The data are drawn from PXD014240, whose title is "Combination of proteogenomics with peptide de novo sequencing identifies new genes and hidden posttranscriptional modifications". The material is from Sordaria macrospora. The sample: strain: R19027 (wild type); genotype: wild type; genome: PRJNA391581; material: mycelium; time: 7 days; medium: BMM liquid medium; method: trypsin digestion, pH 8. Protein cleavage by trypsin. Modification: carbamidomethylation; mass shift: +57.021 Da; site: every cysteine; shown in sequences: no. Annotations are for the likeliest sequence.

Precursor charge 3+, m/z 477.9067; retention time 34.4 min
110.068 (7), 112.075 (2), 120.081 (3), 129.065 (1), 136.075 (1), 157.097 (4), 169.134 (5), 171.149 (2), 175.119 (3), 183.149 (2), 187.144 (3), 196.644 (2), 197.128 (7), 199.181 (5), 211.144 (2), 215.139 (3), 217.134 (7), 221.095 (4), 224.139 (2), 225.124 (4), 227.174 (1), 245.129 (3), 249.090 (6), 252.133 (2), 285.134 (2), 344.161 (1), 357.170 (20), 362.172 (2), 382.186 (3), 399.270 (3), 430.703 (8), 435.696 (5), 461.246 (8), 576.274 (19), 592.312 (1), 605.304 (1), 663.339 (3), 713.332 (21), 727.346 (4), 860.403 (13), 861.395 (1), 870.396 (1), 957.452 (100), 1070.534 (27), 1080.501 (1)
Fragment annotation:
  120.081 imm(F)
  175.119 y1
  183.149 int(LP-CO)
  187.144 int(TI-CO)
  197.128 int(TI-H2O)
  199.181 int(IL-CO)
  211.144 int(LP)
  215.139 int(TI)
  217.134 int(PF-CO)
  221.095 a2
  227.174 int(IL)
  245.129 int(PF)
  249.090 b2
  285.134 int(FH)
  344.161 b3-H2O
  357.170 y6++
  362.172 b3
  382.186 int(PFH)
  430.703 y7++
  461.246 y4
  576.274 y5
  592.312 y10++
  713.332 y6
  860.403 y7
  957.452 y8
  1070.534 y9
Candidate: M[Oxidation]TILPFHDNTAR - confident
Modifications: oxidation on M1
Molecular formula: C62H98N18O19S
Monoisotopic mass: 1430.6976 Da
Backbone bonds with an ion: 8 of 11
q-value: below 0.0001
Taxon: Sordaria macrospora